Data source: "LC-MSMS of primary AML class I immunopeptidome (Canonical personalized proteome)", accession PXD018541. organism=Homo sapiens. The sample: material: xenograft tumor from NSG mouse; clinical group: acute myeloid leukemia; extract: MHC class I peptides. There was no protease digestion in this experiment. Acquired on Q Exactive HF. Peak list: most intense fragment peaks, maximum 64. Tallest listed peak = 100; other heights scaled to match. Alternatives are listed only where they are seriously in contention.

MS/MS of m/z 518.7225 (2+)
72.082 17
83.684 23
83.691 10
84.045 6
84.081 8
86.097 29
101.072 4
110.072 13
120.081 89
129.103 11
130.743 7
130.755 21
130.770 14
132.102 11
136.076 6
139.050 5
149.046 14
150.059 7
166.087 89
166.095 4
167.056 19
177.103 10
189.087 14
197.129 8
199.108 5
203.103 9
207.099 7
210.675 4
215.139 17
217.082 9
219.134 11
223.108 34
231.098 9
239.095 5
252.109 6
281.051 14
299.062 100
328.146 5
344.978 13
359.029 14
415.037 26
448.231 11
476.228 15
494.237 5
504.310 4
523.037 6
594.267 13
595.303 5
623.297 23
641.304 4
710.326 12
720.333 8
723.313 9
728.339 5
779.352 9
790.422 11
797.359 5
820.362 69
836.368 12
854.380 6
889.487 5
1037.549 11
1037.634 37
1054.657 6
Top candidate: SEPEGFSHF (fairly confident)
Share of listed intensity explained: 31%
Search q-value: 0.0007
From protein: TBC1 domain family member 22B (TBC1D22B, Q9NU19)
Taxon: Homo sapiens
Order not fixed by the main ion series: S1-E2, G5-H8
Assigned peaks:
72.082 17 ?
83.684 23 ?
83.691 10 ?
84.045 6 imm E-H2O
84.081 8 ?
86.097 29 ?
101.072 4 ?
110.072 13 imm H
120.081 89 imm F
129.103 11 ?
130.743 7 ?
130.755 21 ?
130.770 14 ?
132.102 11 ?
136.076 6 ?
139.050 5 ?
149.046 14 ?
150.059 7 ?
166.087 89 y1
166.095 4 ?
167.056 19 ?
177.103 10 ?
189.087 14 a2
197.129 8 ?
199.108 5 ?
203.103 9 ?
207.099 7 ?
210.675 4 ?
215.139 17 ?
217.082 9 b2
219.134 11 ?
223.108 34 ?
231.098 9 ?
239.095 5 ?
252.109 6 ?
281.051 14 ?
299.062 100 ?
328.146 5 ?
344.978 13 ?
359.029 14 ?
415.037 26 ?
448.231 11 ?
476.228 15 ?
494.237 5 ?
504.310 4 ?
523.037 6 ?
594.267 13 y5
595.303 5 ?
623.297 23 ?
641.304 4 ?
710.326 12 ?
720.333 8 ?
723.313 9 y6
728.339 5 ?
779.352 9 ?
790.422 11 ?
797.359 5 ?
820.362 69 y7
836.368 12 ?
854.380 6 ?
889.487 5 ?
1037.549 11 ?
1037.634 37 ?
1054.657 6 ?